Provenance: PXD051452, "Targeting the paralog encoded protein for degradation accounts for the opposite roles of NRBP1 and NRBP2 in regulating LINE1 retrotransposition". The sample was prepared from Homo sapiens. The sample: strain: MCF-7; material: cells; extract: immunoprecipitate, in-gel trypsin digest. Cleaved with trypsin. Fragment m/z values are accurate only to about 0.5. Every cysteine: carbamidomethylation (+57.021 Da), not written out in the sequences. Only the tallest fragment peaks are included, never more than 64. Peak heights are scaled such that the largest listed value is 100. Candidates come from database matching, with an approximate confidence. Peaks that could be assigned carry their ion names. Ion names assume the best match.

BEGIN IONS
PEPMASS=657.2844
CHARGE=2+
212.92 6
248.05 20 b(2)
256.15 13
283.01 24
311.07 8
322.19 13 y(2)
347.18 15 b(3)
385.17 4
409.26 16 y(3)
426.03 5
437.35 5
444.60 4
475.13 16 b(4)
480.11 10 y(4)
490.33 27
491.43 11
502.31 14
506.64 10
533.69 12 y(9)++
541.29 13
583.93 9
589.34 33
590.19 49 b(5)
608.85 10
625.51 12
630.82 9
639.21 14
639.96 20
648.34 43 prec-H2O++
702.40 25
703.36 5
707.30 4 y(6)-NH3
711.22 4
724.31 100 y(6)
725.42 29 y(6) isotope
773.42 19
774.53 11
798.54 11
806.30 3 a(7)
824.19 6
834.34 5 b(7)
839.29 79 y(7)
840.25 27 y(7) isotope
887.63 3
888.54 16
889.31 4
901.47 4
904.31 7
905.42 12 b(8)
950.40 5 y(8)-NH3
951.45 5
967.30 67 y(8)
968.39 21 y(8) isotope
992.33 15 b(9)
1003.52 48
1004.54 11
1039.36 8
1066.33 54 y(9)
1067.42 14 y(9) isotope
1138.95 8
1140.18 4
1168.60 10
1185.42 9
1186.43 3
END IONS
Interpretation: SCVQDPM(ox)ASFR - near certain
Chemical formula: C53H84N16O19S2
Theoretical neutral mass: 1312.5540 Da
Explained intensity: 57%
Backbone bonds with an ion: 7 of 10
Source protein: Protein TANC2 (TANC2, Q9HCD6)
Neutral mass: 1312.554 Da
Order not fixed by the main ion series: S1-C2, P6-M7, F10-R11